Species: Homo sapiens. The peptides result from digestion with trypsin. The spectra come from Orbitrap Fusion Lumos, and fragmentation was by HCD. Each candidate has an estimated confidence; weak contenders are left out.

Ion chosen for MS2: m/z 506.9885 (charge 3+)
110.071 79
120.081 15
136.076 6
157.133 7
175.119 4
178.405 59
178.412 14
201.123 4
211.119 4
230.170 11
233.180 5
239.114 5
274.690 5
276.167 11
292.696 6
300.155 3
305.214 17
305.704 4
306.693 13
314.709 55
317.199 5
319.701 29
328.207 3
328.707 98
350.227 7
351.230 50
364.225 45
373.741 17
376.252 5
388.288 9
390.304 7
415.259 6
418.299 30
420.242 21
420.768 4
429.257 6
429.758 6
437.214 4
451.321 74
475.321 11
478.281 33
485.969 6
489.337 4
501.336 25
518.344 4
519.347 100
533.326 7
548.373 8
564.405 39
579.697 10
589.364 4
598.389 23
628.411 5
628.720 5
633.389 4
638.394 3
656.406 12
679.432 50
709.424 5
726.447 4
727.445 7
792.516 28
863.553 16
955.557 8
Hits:
* [TMTpro]-ITHALDLK[TMTpro] 0.99
Modified residues: a TMTpro tag on the N-terminus and a TMTpro tag on K8
Elemental formula: C57[13C]14H121N13[15N]4O18
Calculated mass: 1517.9427 Da
Error: +0.7 ppm
Bonds covered: 7 of 7
Residues whose order the peaks leave open: none
Explained peaks: 519.347 b2 | 328.707 b3 2+ | 110.071 Imm-H | 451.321 y1 | 679.432 y3 | 364.225 b4 2+ | 564.405 y2 | 478.281 b6 2+ | 418.299 b1 | 319.701 b3-H2O 2+ | 792.516 y4 | 501.336 b2-H2O | 305.214 whole tag | 863.553 y5 | 656.406 b3 | 955.557 b6 | 727.445 b4 | 390.304 a1 | 628.411 a3 | 239.114 internal TH | 420.768 b5 2+ | 211.119 internal TH-CO | 437.214 internal HALD | 300.155 internal ALD | 638.394 b3-H2O